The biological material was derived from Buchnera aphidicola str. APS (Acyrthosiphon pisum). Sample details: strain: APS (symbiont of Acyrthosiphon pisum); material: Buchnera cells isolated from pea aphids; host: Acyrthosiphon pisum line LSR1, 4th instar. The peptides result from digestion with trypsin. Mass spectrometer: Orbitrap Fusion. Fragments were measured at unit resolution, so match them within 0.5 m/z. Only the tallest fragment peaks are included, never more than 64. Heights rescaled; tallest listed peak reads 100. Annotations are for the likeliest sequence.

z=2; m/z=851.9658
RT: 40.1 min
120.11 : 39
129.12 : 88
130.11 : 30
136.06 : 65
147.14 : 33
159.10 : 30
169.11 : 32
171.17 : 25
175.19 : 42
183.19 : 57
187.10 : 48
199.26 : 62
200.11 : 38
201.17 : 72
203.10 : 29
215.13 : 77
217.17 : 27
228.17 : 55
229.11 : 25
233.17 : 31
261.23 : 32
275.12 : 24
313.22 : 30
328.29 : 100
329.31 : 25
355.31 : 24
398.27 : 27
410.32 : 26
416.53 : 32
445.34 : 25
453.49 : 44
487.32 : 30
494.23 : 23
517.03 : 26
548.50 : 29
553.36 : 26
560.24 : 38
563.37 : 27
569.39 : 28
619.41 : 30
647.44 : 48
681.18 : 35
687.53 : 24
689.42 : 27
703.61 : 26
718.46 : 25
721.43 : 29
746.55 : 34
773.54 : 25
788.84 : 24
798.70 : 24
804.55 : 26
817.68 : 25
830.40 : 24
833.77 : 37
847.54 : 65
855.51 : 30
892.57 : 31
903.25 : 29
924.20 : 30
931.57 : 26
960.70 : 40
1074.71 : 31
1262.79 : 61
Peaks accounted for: 129.12: y1-H2O | 147.14: y1 | 187.10: a2 | 215.13: b2 | 261.23: y2 | 328.29: b3 | 445.34: y4 | 560.24: y5 | 647.44: y6 | 746.55: y7 | 847.54: y8 | 960.70: y9 | 1262.79: y12
Putative peptide: DVIISNTITVSDLANK
Est. probability: 0.99
Lower-ranked matches: none
Monoisotopic mass: 1701.9149 Da